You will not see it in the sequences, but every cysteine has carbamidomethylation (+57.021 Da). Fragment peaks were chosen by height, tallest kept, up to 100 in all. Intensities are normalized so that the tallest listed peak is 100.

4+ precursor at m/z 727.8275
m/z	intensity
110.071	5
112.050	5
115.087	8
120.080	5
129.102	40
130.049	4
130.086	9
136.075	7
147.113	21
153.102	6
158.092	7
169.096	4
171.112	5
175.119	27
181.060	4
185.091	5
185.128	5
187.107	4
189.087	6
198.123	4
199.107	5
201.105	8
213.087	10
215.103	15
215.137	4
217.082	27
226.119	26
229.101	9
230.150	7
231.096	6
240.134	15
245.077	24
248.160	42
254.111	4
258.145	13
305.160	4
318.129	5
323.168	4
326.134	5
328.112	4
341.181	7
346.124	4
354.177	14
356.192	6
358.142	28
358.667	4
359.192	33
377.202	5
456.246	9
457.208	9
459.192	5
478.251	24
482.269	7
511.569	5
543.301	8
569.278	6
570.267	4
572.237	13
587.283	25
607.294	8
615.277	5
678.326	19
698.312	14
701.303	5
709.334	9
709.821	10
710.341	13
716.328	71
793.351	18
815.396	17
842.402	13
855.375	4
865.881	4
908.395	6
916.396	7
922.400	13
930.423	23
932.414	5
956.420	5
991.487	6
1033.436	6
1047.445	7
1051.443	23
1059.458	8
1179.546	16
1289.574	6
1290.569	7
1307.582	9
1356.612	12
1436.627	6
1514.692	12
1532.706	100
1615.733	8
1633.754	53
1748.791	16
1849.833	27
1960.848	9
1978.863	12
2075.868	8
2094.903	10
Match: KETPMEVDETDTPQQKEEDAETETK - firm
Modified residues: none
Calculated monoisotopic mass: 2907.2815 Da
Mass error: -0.2 ppm
Intensity explained: 81%
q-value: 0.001
Labelled peaks: 129.102 [y1-H2O], 130.086 [y1-NH3], 147.113 [y1], 171.112 [internal TP-CO], 187.107 [internal VD-CO], 189.087 [internal TD-CO], 198.123 [internal PQ-CO], 199.107 [internal TP], 201.105 [internal PM-CO], 213.087 [internal ET-H2O], 215.103 [internal VD], 217.082 [internal TD], 226.119 [internal PQ], 229.101 [internal PM], 230.150 [a2], 231.096 [internal ET], 240.134 [b2-H2O], 245.077 [internal DE], 248.160 [y2], 258.145 [b2], 318.129 [internal TDT], 328.112 [internal DET-H2O], 341.181 [b3-H2O], 346.124 [internal DET], 354.177 [internal PQQ], 358.142 [internal PME], 358.667 [b6^2], 359.192 [b3], 377.202 [y3], 456.246 [b4], 457.208 [b8-NH3^2], 459.192 [internal ETPM], 478.251 [y4], 482.269 [internal PQQK], 511.569 [y13^3], 569.278 [b5-H2O], 572.237 [internal PMEVD], 587.283 [b5], 607.294 [y5], 678.326 [y6], 698.312 [b6-H2O], 709.821 [y12-NH3^2], 716.328 [b6], 793.351 [y7], 815.396 [b7], 865.881 [y15-H2O^2], 922.400 [y8], 930.423 [b8], 1033.436 [y9-H2O], 1047.445 [y18^2], 1051.443 [y9], 1059.458 [b9], 1179.546 [y10], 1289.574 [y11-H2O], 1290.569 [y11-NH3], 1307.582 [y11], 1514.692 [y13-H2O], 1532.706 [y13], 1615.733 [y14-H2O], 1633.754 [y14], 1748.791 [y15], 1849.833 [y16], 1960.848 [y17-H2O], 1978.863 [y17], 2075.868 [y18-H2O]

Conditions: The study's record names Spodoptera frugiperda and Trichoplusia ni. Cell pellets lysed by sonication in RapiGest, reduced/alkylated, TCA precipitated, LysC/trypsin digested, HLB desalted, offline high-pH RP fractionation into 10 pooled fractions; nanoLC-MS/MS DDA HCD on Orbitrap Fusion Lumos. The sample: strain: Sf21; material: cells; extract: tryptic peptides, high pH reversed-phase prefractionated; method: MaxQuant Andromeda peak list, HCD FTMS. Proteolytic enzyme: trypsin. Fragments with a clear isotope pattern were recalculated as singly charged ions.